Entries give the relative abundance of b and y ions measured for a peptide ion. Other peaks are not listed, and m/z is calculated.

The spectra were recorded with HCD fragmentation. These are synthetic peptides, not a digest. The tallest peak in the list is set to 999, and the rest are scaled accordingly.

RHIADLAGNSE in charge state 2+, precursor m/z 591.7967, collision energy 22
- 235.092 : 420 y2
- 294.167 : 70 b2
- 349.135 : 80 y3
- 353.703 : 30 b6++
- 389.222 : 70 b7++
- 406.157 : 170 y4
- 407.251 : 180 b3
- 417.733 : 80 b8++
- 474.754 : 519 b9++
- 477.194 : 180 y5
- 478.288 : 140 b4
- 518.270 : 999 b10++
- 590.278 : 90 y6
- 593.315 : 190 b5
- 705.305 : 50 y7
- 706.399 : 290 b6
- 776.342 : 60 y8
- 777.437 : 470 b7
- 834.458 : 200 b8
- 889.426 : 30 y9
- 948.501 : 320 b9
- 1035.533 : 50 b10

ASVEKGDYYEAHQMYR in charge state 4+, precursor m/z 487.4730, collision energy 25
- 159.076 : 139 b2
- 366.499 : 12 y8+++
- 367.674 : 46 y5++
- 403.192 : 93 y6++
- 459.196 : 12 y10+++
- 467.714 : 58 y7++
- 469.223 : 46 y3
- 520.901 : 128 y12+++
- 549.245 : 105 y8++
- 563.916 : 186 y13+++
- 596.939 : 883 y14+++
- 597.281 : 999 y4
- 625.949 : 895 y15+++
- 630.777 : 46 y9++
- 687.331 : 35 b7
- 716.801 : 163 y11++
- 734.340 : 23 y5
- 780.849 : 116 y12++
- 805.377 : 12 y6
- 845.370 : 70 y13++
- 850.394 : 12 b8

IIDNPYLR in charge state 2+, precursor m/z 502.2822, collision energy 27
- 175.119 : 100 y1
- 227.175 : 210 b2
- 274.663 : 20 y4++
- 288.203 : 20 y2
- 342.202 : 70 b3
- 445.740 : 30 y7++
- 451.266 : 20 y3
- 456.245 : 20 b4
- 548.319 : 290 y4
- 662.362 : 240 y5
- 777.389 : 999 y6
- 890.473 : 180 y7

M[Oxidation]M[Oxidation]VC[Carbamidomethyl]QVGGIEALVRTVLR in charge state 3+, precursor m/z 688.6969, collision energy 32
- 175.119 : 60 y1
- 295.078 : 280 b2
- 394.146 : 130 b3
- 464.309 : 50 y8++
- 528.830 : 20 y9++
- 554.177 : 30 b4
- 613.883 : 70 y11++
- 642.393 : 709 y12++
- 682.236 : 30 b5
- 691.928 : 390 y13++
- 755.957 : 300 y14++
- 781.304 : 20 b6
- 835.972 : 999 y15++
- 885.506 : 669 y16++
- 959.024 : 30 y17++